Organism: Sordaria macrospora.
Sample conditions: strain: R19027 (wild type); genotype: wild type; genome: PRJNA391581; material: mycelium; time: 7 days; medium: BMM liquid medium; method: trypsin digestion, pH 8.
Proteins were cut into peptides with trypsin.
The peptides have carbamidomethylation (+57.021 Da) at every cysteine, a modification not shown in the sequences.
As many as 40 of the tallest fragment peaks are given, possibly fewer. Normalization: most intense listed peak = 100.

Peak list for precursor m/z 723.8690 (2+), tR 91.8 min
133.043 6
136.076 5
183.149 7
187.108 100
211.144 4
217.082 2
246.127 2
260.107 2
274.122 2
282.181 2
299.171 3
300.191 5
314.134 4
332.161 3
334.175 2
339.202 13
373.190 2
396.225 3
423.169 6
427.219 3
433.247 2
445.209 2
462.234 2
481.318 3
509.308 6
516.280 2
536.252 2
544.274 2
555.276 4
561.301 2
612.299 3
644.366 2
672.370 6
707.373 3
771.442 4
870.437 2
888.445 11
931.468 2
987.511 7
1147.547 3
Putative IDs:
  TDPIQGLYVCLPA | 99%
PTMs: only the fixed ones | Monoisotopic mass: 1445.7225 Da | Mass error: +0.7 ppm | Explained intensity: 91% | Protein: Uncharacterized protein (SMACR_07978, A0A8S8ZTL5) | Position in protein: 97-109 | Species: Sordaria macrospora | Specificity: one end was not made by the enzyme | Residues the ladder does not order: T1-D2, L7-Y8, P12-A13
Fragment ions: C(cam) immonium at 133.043, Y immonium at 136.076, internal-PI-28 at 183.149, y_2 at 187.108, internal-PI at 211.144, b_2 at 217.082, internal-CL-28 at 246.127, internal-VC at 260.107, internal-CL at 274.122, y_3-18 at 282.181, internal-IQG at 299.171, y_3 at 300.191, b_3 at 314.134, internal-GLY at 334.175, internal-PIQ at 339.202, internal-VCL at 373.190, internal-PIQG at 396.225, internal-YVC at 423.169, b_4 at 427.219, internal-GLYV at 433.247, internal-QGLY at 462.234, internal-PIQGL at 509.308, internal-LYVC at 536.252, b_5 at 555.276, b_6 at 612.299, internal-PIQGLY at 672.370, b_7-18 at 707.373, b_8-18 at 870.437, b_8 at 888.445, b_9 at 987.511, b_10 at 1147.547